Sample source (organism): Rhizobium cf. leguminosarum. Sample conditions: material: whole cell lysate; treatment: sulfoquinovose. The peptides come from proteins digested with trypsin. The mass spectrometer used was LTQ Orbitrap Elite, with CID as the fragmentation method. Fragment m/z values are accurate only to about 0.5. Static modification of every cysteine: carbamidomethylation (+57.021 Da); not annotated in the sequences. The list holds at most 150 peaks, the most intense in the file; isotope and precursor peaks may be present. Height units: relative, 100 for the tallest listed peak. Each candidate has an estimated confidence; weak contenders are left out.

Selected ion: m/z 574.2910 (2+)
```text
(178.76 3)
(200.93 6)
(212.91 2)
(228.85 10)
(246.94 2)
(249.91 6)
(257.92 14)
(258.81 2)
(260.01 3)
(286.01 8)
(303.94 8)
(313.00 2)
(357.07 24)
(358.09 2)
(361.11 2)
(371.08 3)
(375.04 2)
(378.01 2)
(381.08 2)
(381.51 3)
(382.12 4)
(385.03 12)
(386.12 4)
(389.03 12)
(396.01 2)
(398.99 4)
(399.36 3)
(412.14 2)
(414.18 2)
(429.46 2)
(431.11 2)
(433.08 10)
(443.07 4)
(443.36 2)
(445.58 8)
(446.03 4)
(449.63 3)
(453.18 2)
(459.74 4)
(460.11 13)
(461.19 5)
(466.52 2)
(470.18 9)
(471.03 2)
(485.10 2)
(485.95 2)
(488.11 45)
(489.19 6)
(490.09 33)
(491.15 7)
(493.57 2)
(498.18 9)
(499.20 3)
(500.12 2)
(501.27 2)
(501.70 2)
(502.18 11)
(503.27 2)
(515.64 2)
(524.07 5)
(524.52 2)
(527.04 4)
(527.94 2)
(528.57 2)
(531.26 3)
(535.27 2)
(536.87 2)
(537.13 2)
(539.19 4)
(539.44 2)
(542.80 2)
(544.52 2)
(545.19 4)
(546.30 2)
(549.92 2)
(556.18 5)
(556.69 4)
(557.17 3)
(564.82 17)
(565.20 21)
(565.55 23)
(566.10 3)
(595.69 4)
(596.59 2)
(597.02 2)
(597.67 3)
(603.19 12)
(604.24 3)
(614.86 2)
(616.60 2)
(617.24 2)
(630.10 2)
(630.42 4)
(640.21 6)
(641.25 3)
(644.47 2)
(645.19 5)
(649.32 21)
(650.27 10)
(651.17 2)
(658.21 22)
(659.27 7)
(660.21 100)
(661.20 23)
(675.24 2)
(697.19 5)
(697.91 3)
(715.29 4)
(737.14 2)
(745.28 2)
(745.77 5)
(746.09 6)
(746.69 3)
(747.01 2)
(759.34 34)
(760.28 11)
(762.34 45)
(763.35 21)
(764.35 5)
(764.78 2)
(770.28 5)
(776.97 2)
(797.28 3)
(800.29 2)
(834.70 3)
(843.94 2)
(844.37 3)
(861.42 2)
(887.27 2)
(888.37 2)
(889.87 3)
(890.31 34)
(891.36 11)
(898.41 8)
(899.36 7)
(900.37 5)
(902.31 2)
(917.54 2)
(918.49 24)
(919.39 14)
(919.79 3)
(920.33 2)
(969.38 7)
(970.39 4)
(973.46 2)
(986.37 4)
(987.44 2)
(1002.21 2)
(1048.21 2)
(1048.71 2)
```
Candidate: SGIMVGLGEER 0.99
Mods: none
Precursor mass error: -2.5 ppm
Backbone bonds with an ion: 8 of 10
Precursor neutral mass: 1146.567 Da
Order not fixed by the main ion series: S1-G2, E10-R11
Ions assigned:
ion	m/z
y6	660.21
b5	488.11
y8	890.31
y7	759.34
y4	490.09
y6 M+1	661.20
b7	658.21
prec-H2O(2+)	565.20
b3	257.92
a5	460.11
b4	389.03
y5	603.19
y8 M+1	891.36
y9(2+)	502.18
y7 M+1	760.28
y3	433.08
b5-H2O	470.18
y2-H2O	286.01
y2	303.94
y4 M+1	491.15
b7 M+1	659.27
b5 M+1	489.19
b7-H2O	640.21
y9-NH3	986.37
b6	545.19
b8	715.29
b7-H2O M+1	641.25
b4-H2O	371.08
y5 M+1	604.24
b9	844.37
y9-NH3 M+1	987.44
a4	361.11
b5-H2O M+1	471.03